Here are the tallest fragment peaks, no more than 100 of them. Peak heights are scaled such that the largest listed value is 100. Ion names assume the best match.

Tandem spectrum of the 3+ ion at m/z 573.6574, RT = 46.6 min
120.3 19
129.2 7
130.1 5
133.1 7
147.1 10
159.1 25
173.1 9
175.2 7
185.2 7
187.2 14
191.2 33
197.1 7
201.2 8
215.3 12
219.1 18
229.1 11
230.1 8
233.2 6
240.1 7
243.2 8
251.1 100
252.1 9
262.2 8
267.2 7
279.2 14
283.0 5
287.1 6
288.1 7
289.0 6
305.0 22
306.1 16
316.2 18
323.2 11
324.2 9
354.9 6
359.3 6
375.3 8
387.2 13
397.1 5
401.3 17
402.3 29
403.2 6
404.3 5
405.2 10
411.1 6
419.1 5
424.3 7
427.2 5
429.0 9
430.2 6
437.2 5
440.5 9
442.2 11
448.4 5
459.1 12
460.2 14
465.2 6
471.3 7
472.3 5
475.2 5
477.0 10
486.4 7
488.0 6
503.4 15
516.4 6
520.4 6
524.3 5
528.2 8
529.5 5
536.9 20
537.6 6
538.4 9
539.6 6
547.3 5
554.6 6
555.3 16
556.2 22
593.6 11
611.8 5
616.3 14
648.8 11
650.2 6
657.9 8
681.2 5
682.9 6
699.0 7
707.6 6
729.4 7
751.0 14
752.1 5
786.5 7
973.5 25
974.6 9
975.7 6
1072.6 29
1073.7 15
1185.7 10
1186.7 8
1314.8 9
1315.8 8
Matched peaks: y(1)-H2O 129.2, y(1) 147.1, a(2) 191.2, b(2)-H2O 201.2, b(2) 219.1, y(2) 262.2, b(3)-H2O 288.1, y(3) 375.3, b(4)-H2O 387.2, b(4) 405.2, y(4) 503.4, y(9)²⁺ 536.9, y(10)²⁺ 593.6, y(5) 616.3, y(11)²⁺ 657.9, y(12)²⁺ 707.6, y(13)²⁺ 751.0, y(14)²⁺ 786.5, y(8) 973.5, y(8)+i 974.6, y(9) 1072.6, y(9)+i 1073.7, y(10) 1185.7, y(10)+i 1186.7, y(11) 1314.8, y(11)+i 1315.8
Candidate: FASVEIVDEIIKLDK
Reliability: almost certain
PTMs: none
Calculated mass: 1717.9502 Da
Bond coverage: 12 of 14
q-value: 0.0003
Measured neutral mass: 1717.950 Da
Order taken from the database: D8-I10

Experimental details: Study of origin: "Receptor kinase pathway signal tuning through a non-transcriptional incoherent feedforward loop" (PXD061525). The sample derives from Arabidopsis thaliana. Sample details: treatment: CLE45 peptide; material: seedlings; dose: 20 nM; time: 2 h treatment; extract: anti-GFP immunoprecipitate, MAKR5 gel band 60-100 kDa. The peptides result from digestion with trypsin. Which instrument? Orbitrap Fusion. Fragment m/z values are accurate only to about 0.5.